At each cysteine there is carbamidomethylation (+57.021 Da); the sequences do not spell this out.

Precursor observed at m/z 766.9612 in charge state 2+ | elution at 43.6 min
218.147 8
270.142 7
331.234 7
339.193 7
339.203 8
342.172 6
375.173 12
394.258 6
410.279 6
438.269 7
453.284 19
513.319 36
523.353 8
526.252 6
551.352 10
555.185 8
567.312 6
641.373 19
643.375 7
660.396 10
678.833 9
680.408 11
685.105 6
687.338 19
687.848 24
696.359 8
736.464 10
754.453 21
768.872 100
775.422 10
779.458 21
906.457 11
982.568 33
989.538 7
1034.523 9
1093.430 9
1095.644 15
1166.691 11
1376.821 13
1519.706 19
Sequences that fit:
- VGPIAIEVLQPLQR: 0.99
PTMs: none
Formula: C70H121N19O19
Matched intensity: 36%
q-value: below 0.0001
Protein: Uncharacterized protein (CCNA_01290, A0A0H3C7S3)
Taxon: Caulobacter vibrioides
Interpreted peaks:
- int LQP, 339.20
- b5, 438.27
- y4, 513.32
- b6, 551.35
- y5, 641.37
- b7, 680.41
- y6, 754.45
- b8, 779.46
- y8, 982.57
- y9, 1095.64
- y10, 1166.69
- y12, 1376.82

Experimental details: Sample: Caulobacter vibrioides NA1000. Recorded for this sample: strain: NA1000; material: whole cells. The proteins had been digested by trypsin. The instrument was timsTOF Pro.